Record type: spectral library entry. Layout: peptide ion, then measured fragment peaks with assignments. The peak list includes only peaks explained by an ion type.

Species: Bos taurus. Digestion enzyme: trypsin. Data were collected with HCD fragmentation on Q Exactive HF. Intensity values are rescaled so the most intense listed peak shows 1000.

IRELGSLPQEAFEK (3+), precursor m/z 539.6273
147.112 : 279 (y1)
258.145 : 164 (y2-H2O)
276.159 : 98 (y2)
355.160 : 172 (int PQE)
416.197 : 116 (y7-NH3++)
423.224 : 114 (y3)
424.711 : 368 (y7++)
426.196 : 173 (int PQEA)
494.266 : 147 (y4)
552.312 : 723 (b5-NH3)
569.342 : 103 (b5)
605.292 : 86 (y5-H2O)
623.301 : 307 (y5)
628.375 : 216 (a6)
638.362 : 473 (b6-H2O)
656.373 : 1000 (b6)
734.326 : 152 (y6-NH3)
741.463 : 544 (a7)
752.403 : 101 (y13++)
769.455 : 716 (b7)
848.411 : 941 (y7)
Match confidence: high